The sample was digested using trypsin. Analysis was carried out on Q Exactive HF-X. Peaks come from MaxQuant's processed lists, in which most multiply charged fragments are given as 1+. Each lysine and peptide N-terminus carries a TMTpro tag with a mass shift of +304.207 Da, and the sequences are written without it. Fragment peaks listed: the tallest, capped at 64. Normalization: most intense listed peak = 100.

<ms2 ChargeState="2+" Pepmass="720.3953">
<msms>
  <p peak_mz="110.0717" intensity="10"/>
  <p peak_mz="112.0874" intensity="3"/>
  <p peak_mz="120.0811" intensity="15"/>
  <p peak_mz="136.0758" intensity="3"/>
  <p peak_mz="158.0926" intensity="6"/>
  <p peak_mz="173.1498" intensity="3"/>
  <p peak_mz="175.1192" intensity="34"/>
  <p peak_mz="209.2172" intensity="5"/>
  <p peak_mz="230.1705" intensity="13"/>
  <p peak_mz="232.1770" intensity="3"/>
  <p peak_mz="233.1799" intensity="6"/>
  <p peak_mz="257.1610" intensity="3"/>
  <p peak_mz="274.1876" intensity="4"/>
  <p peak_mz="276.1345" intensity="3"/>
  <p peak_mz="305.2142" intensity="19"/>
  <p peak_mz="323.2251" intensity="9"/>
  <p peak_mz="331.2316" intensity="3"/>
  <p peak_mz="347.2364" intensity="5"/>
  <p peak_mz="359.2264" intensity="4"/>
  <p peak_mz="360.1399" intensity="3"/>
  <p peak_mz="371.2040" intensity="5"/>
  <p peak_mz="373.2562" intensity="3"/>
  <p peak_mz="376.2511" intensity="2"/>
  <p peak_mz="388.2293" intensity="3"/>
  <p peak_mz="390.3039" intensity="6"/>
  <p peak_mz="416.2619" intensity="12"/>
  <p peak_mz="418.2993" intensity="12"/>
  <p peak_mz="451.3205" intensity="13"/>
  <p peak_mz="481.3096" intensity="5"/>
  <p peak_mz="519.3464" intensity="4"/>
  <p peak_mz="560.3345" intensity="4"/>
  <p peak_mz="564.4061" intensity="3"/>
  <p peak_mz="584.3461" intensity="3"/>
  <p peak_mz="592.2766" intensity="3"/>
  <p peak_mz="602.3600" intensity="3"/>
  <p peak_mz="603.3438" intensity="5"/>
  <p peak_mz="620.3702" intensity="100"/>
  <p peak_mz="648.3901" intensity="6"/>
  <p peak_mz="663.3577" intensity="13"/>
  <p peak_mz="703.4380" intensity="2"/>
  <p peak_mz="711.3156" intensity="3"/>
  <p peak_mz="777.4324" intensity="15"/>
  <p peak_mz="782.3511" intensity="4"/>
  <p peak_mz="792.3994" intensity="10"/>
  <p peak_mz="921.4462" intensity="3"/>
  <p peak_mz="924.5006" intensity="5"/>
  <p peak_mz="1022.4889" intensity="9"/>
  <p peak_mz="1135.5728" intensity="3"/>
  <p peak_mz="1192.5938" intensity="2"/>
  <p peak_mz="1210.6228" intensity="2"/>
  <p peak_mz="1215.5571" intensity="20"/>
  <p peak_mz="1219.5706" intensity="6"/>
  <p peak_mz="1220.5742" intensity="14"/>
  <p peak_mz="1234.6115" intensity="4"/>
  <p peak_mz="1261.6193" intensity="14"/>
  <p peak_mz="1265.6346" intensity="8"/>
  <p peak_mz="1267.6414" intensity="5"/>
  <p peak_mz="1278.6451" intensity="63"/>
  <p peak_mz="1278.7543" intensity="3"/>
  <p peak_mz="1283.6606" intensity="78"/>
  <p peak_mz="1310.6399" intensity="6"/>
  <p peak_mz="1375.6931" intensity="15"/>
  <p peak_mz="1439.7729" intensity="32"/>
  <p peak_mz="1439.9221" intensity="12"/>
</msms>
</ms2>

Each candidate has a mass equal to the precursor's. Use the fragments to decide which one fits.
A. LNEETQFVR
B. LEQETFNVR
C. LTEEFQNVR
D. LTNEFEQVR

Option C. Compare the matched b and y ions: 4 for A, 5 for B, 12 for C and 6 for D.

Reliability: very strong, 99%
Peak annotations:
* 112.0874 = R-NH3 immonium
* 120.0811 = F immonium
* 158.0926 = y1-NH3
* 175.1192 = y1
* 257.1610 = y2-NH3
* 274.1876 = y2
* 305.2142 = tag ion
* 360.1399 = internal-TEE
* 371.2040 = y3-NH3
* 388.2293 = y3
* 390.3039 = a1
* 418.2993 = b1
* 519.3464 = b2
* 648.3901 = b3
* 663.3577 = y5
* 777.4324 = b4
* 792.3994 = y6
* 921.4462 = y7
* 924.5006 = b5
* 1022.4889 = y8
* 1439.7729 = prec